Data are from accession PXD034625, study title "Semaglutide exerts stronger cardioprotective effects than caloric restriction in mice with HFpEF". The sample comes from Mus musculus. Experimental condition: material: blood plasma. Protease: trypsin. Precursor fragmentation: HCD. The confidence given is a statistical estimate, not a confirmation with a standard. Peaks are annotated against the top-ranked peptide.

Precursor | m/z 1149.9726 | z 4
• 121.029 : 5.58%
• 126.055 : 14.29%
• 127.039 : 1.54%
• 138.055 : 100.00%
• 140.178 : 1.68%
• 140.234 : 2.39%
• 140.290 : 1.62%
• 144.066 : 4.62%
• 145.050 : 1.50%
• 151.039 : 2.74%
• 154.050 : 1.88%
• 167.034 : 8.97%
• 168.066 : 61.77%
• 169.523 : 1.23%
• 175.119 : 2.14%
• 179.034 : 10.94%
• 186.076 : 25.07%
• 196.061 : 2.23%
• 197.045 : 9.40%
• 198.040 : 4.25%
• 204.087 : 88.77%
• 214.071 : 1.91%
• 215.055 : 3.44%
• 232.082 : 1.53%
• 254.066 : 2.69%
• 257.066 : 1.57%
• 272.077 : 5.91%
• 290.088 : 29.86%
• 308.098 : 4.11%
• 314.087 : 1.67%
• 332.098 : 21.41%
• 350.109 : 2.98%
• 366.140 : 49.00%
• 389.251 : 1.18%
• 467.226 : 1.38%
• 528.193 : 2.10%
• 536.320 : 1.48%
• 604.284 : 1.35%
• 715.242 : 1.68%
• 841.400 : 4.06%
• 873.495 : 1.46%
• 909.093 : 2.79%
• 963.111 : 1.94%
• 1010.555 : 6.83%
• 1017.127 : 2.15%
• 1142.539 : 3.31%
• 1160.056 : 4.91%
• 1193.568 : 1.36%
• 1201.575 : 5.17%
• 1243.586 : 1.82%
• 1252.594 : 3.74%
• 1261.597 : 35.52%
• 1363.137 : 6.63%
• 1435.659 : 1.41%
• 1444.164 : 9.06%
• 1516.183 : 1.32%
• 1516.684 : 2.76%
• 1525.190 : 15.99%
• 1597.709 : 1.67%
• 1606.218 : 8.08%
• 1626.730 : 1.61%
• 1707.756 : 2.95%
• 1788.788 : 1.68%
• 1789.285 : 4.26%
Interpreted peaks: [(175.119, "y1 +R"), (389.251, "y3 +TL"), (536.320, "y4 +F"), (873.495, "y7 +SHL"), (1010.555, "y8 +H"), (467.226, "b4"), (604.284, "b5 +H"), (138.055, "HexNAc fragment"), (144.066, "HexNAc fragment"), (168.066, "HexNAc-2H2O"), (186.076, "HexNAc-H2O"), (204.087, "HexNAc"), (290.088, "NeuGc-H2O"), (308.098, "NeuGc"), (366.140, "HexHexNAc"), (528.193, "Hex2HexNAc"), (841.400, "Y1+++"), (909.093, "Y2+++"), (963.111, "Y3+++"), (1017.127, "Y4+++"), (1160.056, "Y0++"), (1261.597, "Y1++"), (1363.137, "Y2++"), (1444.164, "Y3++"), (1525.190, "Y4++"), (1606.218, "Y5++")]
Leading candidate: HSIEHFNN[Glycan:HexNAc5Hex4NeuGc2]NTDHSHLFTLR
Estimated probability: 90%
PTMs: an N-glycan of composition HexNAc5Hex4NeuGc2 on N8 | Monoisotopic mass: 4595.8829 Da | Bonds covered: 7 of 18 | Source protein: Kininogen-1 (Kng1, O08677) | Organism: Mus musculus | Observed mass: 4595.861 Da | Stretches of unproven order: H1-E4, F6-D11, S13-L15, T17-L18